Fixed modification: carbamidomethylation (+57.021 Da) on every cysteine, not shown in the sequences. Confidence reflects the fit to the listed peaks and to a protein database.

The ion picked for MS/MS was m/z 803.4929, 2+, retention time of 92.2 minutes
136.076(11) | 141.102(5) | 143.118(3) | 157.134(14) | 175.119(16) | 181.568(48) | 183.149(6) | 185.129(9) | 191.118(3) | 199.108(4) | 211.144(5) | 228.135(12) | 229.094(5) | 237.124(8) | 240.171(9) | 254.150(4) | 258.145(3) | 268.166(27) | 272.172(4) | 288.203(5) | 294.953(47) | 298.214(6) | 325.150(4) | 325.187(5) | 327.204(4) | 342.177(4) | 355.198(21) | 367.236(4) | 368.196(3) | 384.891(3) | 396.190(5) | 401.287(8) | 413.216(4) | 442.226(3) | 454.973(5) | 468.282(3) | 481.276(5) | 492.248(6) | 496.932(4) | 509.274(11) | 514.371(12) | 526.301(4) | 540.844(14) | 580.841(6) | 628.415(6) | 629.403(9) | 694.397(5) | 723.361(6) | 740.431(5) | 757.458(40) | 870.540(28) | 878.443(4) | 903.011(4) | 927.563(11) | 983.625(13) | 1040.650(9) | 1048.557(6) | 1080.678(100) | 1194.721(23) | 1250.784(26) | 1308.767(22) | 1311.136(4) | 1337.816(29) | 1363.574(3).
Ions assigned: y1 +R (175.12), y2 +I (288.20), y3 +I (401.29), y4 +I (514.37), y5 +D (629.40), y6 +Q (757.46), y7 +I (870.54), y8 +L (983.63), y9 +P (1080.68), y9^2 (540.84), y10 +N (1194.72), y11 +N (1308.77), b2 +AL (185.13), b3 +L (298.21), b5 +NN (526.30), y6-NH3 (740.43), b5-NH3 (509.27), a2 (157.13), PL-CO internal (183.15), PL internal (211.14), LN internal (228.14), NN internal (229.09), NPL internal (325.19), LNN internal (342.18)
Peptide candidates: {"ALLNNPLIQDIIIR": "99%"}
Mods: none | Chemical formula: C73H128N20O20 | Monoisotopic mass: 1604.9614 Da | Protein: Helicase SEN1 (SEN1, Q00416) | Residues: 511-524 | Neutral mass: 1604.971 Da | Residues the ladder does not order: A1-L2

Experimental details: Organism(s): Saccharomyces cerevisiae. The sample: material: cells; medium: medium lacking leucine and uracil. The proteins underwent trypsin digestion. Acquired on Orbitrap Eclipse with HCD.